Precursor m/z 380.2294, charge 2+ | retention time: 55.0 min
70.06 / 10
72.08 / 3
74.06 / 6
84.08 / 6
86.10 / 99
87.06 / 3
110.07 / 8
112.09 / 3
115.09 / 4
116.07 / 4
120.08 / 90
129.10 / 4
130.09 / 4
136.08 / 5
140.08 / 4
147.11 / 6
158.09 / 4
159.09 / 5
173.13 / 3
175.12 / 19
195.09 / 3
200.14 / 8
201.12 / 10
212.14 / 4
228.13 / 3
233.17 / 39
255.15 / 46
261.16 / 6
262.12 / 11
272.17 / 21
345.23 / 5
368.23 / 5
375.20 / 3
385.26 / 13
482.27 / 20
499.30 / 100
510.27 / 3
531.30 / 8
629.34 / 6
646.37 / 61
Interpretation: LFAVGPR
Confidence: very likely
Other candidates: none found
Error: +0.4 ppm | Matched intensity: 81% | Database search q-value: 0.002 | Protein: AP2 domain transcription factor AP2XII-5 (AP2XII5, A0A125YTS8) | Measured neutral mass: 758.444 Da
Fragment matches:
mz,ion
499.30,y(5)
86.10,L/I immonium
120.08,F immonium
646.37,y(6)
255.15,y(2)-17
233.17,a(2)
272.17,y(2)
482.27,y(5)-17
175.12,y(1)
70.06,P immonium
629.34,y(6)-17
261.16,b(2)
158.09,y(1)-17
112.09,R-17 immonium
228.13,int(AVG)
72.08,V immonium
375.20,int(FAVG)

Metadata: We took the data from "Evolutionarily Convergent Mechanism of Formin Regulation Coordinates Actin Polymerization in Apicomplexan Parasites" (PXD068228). Taxonomy: Toxoplasma gondii ME49. The protein sample was treated with trypsin for digestion. The measurements were made on Orbitrap Eclipse.